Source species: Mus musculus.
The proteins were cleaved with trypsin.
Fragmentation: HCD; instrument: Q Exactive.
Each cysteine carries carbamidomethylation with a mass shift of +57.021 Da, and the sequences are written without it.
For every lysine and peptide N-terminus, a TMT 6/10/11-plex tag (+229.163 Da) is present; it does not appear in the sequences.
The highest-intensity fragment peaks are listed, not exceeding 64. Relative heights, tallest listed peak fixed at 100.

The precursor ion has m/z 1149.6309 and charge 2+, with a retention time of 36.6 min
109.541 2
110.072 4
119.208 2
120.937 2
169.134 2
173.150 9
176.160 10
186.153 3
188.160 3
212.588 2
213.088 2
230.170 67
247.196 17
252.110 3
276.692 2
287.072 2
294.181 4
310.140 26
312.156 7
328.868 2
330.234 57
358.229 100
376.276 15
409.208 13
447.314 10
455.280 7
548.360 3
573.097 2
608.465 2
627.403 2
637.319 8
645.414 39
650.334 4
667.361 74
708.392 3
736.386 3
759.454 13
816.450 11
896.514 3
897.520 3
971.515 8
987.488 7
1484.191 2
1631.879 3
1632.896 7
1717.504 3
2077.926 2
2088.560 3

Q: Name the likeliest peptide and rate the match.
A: QPPDPPVDVEVHNPTAK
Posterior probability: 99%

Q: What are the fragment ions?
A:
- 358.229: b_1
- 667.361: b_4
- 230.170: intact tag
- 330.234: a_1
- 645.414: y_4
- 310.140: internal PPD
- 376.276: y_1
- 409.208: internal DPPV
- 759.454: y_5
- 816.450: y_13++
- 447.314: y_2
- 637.319: internal PPVDVE
- 455.280: b_2
- 312.156: internal PVD
- 650.334: b_4-NH3
- 294.181: internal PPV
- 110.072: immonium H
- 548.360: y_3
- 252.110: internal HN
- 897.520: y_6 isotope
- 896.514: y_6
- 627.403: y_4-H2O
- 213.088: internal PD

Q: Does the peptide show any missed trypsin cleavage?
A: None present.

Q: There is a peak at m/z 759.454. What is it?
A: The peak at m/z 759.454 comes from y_5, that is, the last 5 residues (NPTAK), charge 1+.

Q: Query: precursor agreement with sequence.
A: +2.2 ppm, based on a calculated m/z of 1149.6283.

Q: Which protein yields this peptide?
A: Titin (Ttn, A2ASS6), residues 16367 to 16383.